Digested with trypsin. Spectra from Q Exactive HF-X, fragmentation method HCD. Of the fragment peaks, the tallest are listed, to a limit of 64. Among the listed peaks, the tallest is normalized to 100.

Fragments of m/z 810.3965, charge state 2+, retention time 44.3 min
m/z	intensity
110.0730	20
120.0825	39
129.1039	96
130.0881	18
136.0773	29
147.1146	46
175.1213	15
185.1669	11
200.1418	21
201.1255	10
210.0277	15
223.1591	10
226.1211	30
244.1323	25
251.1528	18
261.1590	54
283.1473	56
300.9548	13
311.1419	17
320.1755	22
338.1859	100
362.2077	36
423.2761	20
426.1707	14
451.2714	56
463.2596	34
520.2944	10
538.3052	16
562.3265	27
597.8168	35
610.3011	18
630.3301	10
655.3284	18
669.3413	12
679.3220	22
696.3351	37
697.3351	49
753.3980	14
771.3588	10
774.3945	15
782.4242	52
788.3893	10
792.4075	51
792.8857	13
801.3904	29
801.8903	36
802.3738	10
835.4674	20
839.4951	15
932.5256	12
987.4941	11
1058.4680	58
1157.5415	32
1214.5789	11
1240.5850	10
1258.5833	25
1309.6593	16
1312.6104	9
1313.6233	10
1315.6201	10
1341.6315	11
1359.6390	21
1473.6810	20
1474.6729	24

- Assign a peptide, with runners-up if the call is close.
  FYDFDRVDVTTNK
Probability correct: 99%
Also possible: -

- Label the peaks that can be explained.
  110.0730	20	unassigned
120.0825	39	F immonium
129.1039	96	y1-H2O
130.0881	18	y1-NH3
136.0773	29	Y immonium
147.1146	46	y1
175.1213	15	unassigned
185.1669	11	unassigned
200.1418	21	unassigned
201.1255	10	internal VT
210.0277	15	unassigned
223.1591	10	unassigned
226.1211	30	unassigned
244.1323	25	y2-NH3
251.1528	18	unassigned
261.1590	54	y2
283.1473	56	a2
300.9548	13	unassigned
311.1419	17	b2
320.1755	22	unassigned
338.1859	100	unassigned
362.2077	36	y3
423.2761	20	unassigned
426.1707	14	b3
451.2714	56	unassigned
463.2596	34	y4
520.2944	10	unassigned
538.3052	16	unassigned
562.3265	27	y5
597.8168	35	y10++
610.3011	18	unassigned
630.3301	10	unassigned
655.3284	18	y11++
669.3413	12	unassigned
679.3220	22	unassigned
696.3351	37	unassigned
697.3351	49	unassigned
753.3980	14	unassigned
771.3588	10	unassigned
774.3945	15	unassigned
782.4242	52	unassigned
788.3893	10	unassigned
792.4075	51	unassigned
792.8857	13	unassigned
801.3904	29	prec-H2O++
801.8903	36	prec-NH3++
802.3738	10	unassigned
835.4674	20	unassigned
839.4951	15	unassigned
932.5256	12	y8
987.4941	11	unassigned
1058.4680	58	b8
1157.5415	32	b9
1214.5789	11	unassigned
1240.5850	10	b10-H2O
1258.5833	25	b10
1309.6593	16	y11
1312.6104	9	unassigned
1313.6233	10	unassigned
1315.6201	10	unassigned
1341.6315	11	b11-H2O
1359.6390	21	b11
1473.6810	20	b12
1474.6729	24	b12 isotope